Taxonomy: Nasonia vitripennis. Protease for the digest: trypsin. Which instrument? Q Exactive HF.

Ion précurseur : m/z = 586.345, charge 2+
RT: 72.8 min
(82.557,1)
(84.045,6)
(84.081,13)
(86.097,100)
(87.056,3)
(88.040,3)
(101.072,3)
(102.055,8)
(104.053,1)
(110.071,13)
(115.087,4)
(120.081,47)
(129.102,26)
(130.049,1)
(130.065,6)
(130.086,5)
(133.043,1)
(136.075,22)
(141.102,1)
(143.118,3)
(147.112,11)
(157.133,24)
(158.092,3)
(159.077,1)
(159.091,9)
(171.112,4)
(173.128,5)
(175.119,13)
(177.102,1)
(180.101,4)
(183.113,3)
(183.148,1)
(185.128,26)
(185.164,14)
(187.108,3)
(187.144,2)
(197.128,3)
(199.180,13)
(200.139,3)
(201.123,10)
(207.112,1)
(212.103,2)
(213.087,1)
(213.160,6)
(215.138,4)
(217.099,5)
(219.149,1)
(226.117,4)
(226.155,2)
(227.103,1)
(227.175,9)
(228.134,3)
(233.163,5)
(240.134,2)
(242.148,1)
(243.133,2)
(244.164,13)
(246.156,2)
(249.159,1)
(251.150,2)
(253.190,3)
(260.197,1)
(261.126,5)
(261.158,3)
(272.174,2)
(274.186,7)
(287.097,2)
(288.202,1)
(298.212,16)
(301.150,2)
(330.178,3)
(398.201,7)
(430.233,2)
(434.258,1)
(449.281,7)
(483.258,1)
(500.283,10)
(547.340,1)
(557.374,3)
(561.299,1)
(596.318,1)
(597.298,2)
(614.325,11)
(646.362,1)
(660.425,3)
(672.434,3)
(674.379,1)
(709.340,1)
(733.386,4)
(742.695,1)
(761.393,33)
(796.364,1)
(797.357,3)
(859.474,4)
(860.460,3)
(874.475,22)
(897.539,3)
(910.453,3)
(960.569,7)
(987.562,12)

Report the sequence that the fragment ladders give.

Converting the precursor at m/z 586.345 (2+) to neutral mass gives 1170.675 Da.

The y ions, taken from the C-terminus, build up from water plus a proton (19.018):
y1 175.119: +156.101 = R
y2 274.186: +99.067 = V
y4 500.283: +226.097 = possibly E + P (order not shown)
y5 614.325: +114.042 = N
y6 761.393: +147.068 = F
y7 874.475: +113.082 = L/I
y8 987.562: +113.087 = L/I
End of the y ladder to MH+: 184.12 = possibly A + L/I (order not shown)

b series (read from the N-terminus; start 1.007, a proton):
b2 185.128: +184.121 = possibly A + L/I (order not shown)
b3 298.212: +113.084 = L/I

From these steps alone: [184.121 Da]LLFN[226.097 Da]VR. Leu and Ile weigh the same, so both are written L.

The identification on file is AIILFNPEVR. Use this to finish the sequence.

Gap 184.121 -> AI (184.121)
Gap 226.097 -> PE (226.095)
The peptide's calculated mass is 1170.676 Da.

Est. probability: 99%
Assignments:
ion	m/z
immonium E-H2O	84.05
immonium L/I	86.10
immonium N	87.06
immonium E	102.06
immonium F	120.08
a2	157.13
y1-NH3	158.09
y1	175.12
b2	185.13
int(II-CO)	199.18
int(NP)	212.10
int(PE)	227.10
int(II)	227.18
int(LF-CO)	233.16
int(LF)	261.16
y2	274.19
b3	298.21
y4-NH3	483.26
y4	500.28
y5-H2O	596.32
y5-NH3	597.30
y5	614.33
y6	761.39
y7	874.48
y8	987.56